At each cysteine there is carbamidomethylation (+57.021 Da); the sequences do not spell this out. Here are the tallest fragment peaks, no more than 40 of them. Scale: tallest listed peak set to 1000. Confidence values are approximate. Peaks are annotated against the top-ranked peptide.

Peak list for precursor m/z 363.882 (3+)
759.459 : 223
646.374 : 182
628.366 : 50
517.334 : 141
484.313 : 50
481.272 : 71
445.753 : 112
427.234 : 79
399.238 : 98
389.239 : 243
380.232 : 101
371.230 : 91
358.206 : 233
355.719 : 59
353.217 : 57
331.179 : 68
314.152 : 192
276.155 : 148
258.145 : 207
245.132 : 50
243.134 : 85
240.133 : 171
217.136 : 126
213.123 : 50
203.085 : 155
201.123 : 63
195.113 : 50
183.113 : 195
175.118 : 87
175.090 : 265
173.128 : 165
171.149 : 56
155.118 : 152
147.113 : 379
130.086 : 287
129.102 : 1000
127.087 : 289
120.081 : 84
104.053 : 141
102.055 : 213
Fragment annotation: 147.113 -> y1 +K, 276.155 -> y2 +E, 389.239 -> y3 +L, 517.334 -> y4 +K, 646.374 -> y5 +E, 759.459 -> y6 +I, 380.232 -> y6++, 445.753 -> y7++ +M, 481.272 -> y8++ +A, 331.179 -> b3 +KAM, 129.102 -> y1-H2O, 130.086 -> y1-NH3, 258.145 -> y2-H2O, 371.230 -> y3-H2O, 628.366 -> y5-H2O, 183.113 -> b2-NH3, 314.152 -> b3-NH3, 427.234 -> b4-NH3, 358.206 -> precursor-NH3+++, 175.090 -> int AM-CO, 203.085 -> int AM, 217.136 -> int MI-CO, 243.134 -> int IE, 245.132 -> int MI, 484.313 -> int IEKL, 102.055 -> E immonium, 104.053 -> M immonium
Proposed peptides:
1. KAMIEKLEK (secure, 99%)
Calculated mass: 1088.6264 Da
Bonds covered: 8 of 8
Protein match: Smoothelin (Smtn, Q921U8)
Residues: 771-779

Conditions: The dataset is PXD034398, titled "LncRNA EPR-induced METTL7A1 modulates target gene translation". The material is from Mus musculus. Digestion enzyme: trypsin. Acquired on Q Exactive.